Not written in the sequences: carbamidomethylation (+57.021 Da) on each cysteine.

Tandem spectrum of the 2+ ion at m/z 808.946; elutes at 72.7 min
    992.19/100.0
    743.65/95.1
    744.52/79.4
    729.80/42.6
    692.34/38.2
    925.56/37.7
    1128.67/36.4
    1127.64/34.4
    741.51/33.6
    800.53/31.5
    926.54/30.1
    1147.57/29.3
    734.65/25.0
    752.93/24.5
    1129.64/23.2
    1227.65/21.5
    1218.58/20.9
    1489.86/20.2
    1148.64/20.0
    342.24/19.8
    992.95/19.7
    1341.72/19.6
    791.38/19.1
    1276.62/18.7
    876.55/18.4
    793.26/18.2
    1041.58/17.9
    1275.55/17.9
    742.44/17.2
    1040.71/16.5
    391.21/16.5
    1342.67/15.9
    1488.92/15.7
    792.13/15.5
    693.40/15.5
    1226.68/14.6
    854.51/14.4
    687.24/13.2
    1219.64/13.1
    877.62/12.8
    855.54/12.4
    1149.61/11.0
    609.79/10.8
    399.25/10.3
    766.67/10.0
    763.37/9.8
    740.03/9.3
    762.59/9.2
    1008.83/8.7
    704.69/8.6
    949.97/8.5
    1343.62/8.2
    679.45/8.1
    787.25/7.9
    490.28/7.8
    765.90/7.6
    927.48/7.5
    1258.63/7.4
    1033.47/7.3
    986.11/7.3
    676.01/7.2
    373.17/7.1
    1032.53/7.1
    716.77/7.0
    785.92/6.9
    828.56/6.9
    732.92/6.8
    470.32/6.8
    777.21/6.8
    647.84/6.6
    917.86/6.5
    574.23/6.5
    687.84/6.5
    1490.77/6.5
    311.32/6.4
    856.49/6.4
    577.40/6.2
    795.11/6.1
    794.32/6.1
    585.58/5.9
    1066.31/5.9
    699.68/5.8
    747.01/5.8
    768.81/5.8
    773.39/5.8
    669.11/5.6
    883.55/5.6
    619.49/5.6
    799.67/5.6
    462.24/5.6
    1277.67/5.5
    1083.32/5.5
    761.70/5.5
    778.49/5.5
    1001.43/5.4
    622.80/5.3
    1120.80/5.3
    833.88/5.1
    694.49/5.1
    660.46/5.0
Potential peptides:
1) KFDVSDAIRDAGPLL: 0.99
Chemical formula: C72H117N19O23 | Calculated monoisotopic mass: 1615.8570 Da | Intensity explained: 41% | Bonds covered: 13 of 14 | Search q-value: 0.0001 | Neutral mass: 1615.877 Da
Fragment matches: y3 342.24 | b3-H2O 373.17 | b3 391.21 | y4 399.25 | a4 462.24 | y5 470.32 | b4 490.28 | b5 577.40 | b11(2+) 609.79 | b6 692.34 | b6 M+1 693.40 | y7 741.51 | y7 M+1 742.44 | b14(2+) 743.65 | b7 763.37 | y8 854.51 | b8 876.55 | b8 M+1 877.62 | y9 925.56 | b9 1032.53 | y10 1040.71 | y11 1127.64 | b10 1147.57 | b10 M+1 1148.64 | b11 1218.58 | b11 M+1 1219.64 | y12 1226.68 | b12-NH3 1258.63 | b12 1275.55 | y13 1341.72 | y13 M+1 1342.67 | y14 1488.92

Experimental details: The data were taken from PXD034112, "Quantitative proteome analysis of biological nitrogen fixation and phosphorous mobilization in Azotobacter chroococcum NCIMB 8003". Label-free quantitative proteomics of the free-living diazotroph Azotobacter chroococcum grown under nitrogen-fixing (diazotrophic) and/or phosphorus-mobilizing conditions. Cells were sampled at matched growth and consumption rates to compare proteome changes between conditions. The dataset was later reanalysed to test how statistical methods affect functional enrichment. Recorded for this sample: organism: Azotobacter chroococcum; strain: NCIMB 8003; material: cells. Digestion enzyme: trypsin. Peptides were fragmented with CID and the spectra were recorded on Orbitrap Fusion. MS2 resolution: low (0.5 m/z tolerance).